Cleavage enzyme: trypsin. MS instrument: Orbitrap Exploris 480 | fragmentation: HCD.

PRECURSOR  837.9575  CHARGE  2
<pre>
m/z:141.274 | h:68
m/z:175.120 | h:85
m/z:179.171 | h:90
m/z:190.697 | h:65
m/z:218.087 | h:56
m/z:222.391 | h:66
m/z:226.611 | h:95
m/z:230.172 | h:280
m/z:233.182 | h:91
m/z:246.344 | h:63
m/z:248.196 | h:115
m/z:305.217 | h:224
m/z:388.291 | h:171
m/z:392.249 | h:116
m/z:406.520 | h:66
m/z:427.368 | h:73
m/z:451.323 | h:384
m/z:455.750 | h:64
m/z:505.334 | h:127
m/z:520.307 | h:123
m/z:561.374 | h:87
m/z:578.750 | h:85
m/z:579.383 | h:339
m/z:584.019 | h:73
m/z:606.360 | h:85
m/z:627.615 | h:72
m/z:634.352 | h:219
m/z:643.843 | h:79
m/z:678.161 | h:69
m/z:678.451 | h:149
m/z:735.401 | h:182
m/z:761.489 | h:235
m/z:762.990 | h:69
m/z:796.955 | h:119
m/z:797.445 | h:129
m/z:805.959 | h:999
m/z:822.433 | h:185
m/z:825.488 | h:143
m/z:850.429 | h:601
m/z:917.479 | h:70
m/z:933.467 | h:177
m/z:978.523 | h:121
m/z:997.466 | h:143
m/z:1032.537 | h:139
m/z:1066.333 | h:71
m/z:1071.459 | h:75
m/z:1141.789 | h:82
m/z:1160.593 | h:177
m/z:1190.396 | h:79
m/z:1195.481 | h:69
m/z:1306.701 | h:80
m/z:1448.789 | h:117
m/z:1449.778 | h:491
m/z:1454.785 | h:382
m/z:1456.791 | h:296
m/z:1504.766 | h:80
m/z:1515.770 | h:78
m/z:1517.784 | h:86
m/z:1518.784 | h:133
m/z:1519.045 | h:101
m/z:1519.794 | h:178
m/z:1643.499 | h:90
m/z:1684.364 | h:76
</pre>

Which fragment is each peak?
ion	m/z
precursor-64(2+)	805.959
b5	850.429
y1	451.323
y2	579.383
y4-64	761.489
cleaved tag	305.217
b3	634.352
a5	822.433
b4	735.401
b8-64	1160.593
b6-64	933.467
y3	678.451
b6	997.466
y4	825.488
b7-64	1032.537
b2	520.307
b1	392.249
y2-18	561.374
a3	606.360

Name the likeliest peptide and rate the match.
(tmtpro)-SQNTDM(ox)VQK(tmtpro), 0.99

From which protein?
Clathrin interactor 1 (Clint1, Q99KN9), residues 465 to 473.